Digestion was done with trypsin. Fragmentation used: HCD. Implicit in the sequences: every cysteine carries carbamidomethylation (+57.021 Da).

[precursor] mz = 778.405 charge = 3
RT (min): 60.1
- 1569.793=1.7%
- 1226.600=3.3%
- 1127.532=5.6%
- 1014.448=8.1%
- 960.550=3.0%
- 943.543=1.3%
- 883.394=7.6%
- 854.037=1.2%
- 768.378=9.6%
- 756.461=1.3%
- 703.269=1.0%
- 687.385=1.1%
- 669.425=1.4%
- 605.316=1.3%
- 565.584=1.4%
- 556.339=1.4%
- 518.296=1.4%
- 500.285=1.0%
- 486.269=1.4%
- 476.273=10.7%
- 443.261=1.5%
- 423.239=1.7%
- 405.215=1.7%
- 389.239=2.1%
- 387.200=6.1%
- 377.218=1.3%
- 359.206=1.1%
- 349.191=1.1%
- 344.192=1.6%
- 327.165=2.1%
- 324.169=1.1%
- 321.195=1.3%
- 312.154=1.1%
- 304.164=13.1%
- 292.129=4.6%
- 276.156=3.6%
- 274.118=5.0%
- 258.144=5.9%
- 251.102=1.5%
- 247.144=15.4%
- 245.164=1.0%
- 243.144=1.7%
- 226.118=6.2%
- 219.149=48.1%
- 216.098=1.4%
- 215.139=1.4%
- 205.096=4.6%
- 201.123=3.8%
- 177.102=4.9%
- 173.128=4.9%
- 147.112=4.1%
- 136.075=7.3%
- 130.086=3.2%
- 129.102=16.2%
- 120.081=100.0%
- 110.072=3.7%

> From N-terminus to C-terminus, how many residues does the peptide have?
Its length is 20 residues.

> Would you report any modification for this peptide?
None to report.

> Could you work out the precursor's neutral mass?
Subtract 1.00728 from the m/z and multiply the result by 3: 2332.193 Da.

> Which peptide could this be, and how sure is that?
VFGFSLITNKVIMDYESLEK (confidence 99%)

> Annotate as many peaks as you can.
mz,ion
120.08,imm. F
129.10,y1-H2O
130.09,y1-NH3
136.08,imm. Y
147.11,y1
173.13,SL-CO internal
177.10,FG-CO internal
201.12,SL internal
205.10,FG internal
215.14,IT internal
216.10,TN internal
219.15,a2
243.14,NK internal
247.14,b2
258.14,y2-H2O
274.12,GFS-H2O internal
276.16,y2
292.13,GFS internal
304.16,b3
344.19,TNK internal
389.24,y3
405.22,GFSL internal
443.26,TNKV internal
476.27,y4
605.32,y5
768.38,y6
883.39,y7
1014.45,y8
1127.53,y9
1226.60,y10
1569.79,y13

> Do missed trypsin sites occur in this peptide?
Cleavage did not occur after K10; the total is 1.

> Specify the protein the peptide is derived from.
Purine nucleoside phosphorylase (PNP, P00491), residues 235 to 254.

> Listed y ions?
y1, y2, y3, y4, y5, y6, y7, y8, y9, y10 and y13.

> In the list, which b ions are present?
b2 and b3.